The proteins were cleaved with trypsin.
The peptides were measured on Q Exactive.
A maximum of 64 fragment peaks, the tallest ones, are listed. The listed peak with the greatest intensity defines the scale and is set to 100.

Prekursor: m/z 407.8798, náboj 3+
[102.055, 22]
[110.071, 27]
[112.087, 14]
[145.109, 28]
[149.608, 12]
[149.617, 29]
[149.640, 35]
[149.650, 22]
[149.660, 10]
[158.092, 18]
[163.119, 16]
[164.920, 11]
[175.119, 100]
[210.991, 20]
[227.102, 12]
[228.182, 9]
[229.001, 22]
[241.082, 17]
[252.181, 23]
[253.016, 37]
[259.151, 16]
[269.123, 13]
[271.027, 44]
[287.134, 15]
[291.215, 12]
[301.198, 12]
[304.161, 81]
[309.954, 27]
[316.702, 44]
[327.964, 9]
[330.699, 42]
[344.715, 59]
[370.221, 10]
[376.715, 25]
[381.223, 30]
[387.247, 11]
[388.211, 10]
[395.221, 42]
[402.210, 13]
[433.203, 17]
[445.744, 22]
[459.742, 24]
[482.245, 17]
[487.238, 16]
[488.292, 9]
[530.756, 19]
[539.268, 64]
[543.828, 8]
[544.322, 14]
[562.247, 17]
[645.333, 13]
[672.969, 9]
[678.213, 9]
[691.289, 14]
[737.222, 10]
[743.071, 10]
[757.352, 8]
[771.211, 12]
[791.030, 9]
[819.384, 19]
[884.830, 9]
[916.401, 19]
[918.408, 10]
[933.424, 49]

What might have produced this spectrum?
  [+144.1021]-NK[+144.1021]EEEER: 0.99

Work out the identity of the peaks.
ion	m/z
y1	175.119
y2	304.161
b4++	395.221
b3++	330.699
tag ion	145.109
b5++	459.742
E immonium	102.055
y1-NH3	158.092
y3	433.203
y6++	482.245
y4	562.247
b1	259.151
y2-NH3	287.134
y5	691.289
R-NH3 immonium	112.087
precursor-NH3+++	402.210

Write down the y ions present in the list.
y1, y2, y3, y4, y5 and y6.

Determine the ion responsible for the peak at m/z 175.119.
The ion at m/z 175.119 is y1, corresponding to the last residue (R), charge 1+.